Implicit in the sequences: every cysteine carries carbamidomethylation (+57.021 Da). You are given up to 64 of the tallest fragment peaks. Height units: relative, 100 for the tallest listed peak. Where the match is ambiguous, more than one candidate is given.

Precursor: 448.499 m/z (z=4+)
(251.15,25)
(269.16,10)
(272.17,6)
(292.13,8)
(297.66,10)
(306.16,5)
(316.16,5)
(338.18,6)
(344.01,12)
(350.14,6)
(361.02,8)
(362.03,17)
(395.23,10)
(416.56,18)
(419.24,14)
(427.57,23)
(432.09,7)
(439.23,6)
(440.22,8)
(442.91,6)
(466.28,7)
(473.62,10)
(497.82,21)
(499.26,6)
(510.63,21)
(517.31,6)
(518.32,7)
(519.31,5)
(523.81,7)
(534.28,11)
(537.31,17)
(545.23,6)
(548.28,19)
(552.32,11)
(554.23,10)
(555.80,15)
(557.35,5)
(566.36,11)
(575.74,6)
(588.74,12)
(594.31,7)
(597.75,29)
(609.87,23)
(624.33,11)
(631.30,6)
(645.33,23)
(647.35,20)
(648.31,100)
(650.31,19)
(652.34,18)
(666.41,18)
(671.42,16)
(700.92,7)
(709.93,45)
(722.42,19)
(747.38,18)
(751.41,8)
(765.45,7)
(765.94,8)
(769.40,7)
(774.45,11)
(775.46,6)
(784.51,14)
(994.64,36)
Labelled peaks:
y(13)++	709.93
y(9)	994.64
y(11)++	609.87
y(9)++	497.82
y(12)++	666.41
y(6)	671.42
y(14)++	774.45
y(13)+++	473.62
y(14)-H2O++ M+1	765.94
y(14)-H2O++	765.45
y(13)-H2O++	700.92
int. LSH	338.18
y(10)-H2O++	557.35
ID: AGDESLSHPLLTARPVK [very high, 99%]
Modified residues: none; Chemical formula: C78H131N23O25; Calculated monoisotopic mass: 1789.9686 Da; Bonds covered: 6 of 16; Protein: ATP synthase gamma chain (atpG, Q1CX34); Residues: 60-76; Neutral mass: 1789.967 Da; Residues whose order the peaks leave open: A1-D3, S7-H8, P9-L11, T12-K17

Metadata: Organism: Myxococcus xanthus. The study asks how the diguanylate cyclase DmxA is recruited to the cell division site in Myxococcus xanthus and how its cytokinesis-timed c-di-GMP burst yields phenotypically similar daughter cells. Proximity labelling with miniTurbo-tagged baits (DmxA, FtsK) versus an sfGFP-miniTurbo control was used in cephalexin-treated cells to find divisome partners. Experimental condition: material: cells; treatment: biotin 100 µM and cephalexin 35 µg/ml; time: 4 h; medium: 1% CTT liquid medium; extract: streptavidin enrichment of biotinylated proteins, on-bead tryptic digest. The protease used was trypsin. Fragmentation was carried out by HCD, with Orbitrap Exploris 480 as the instrument.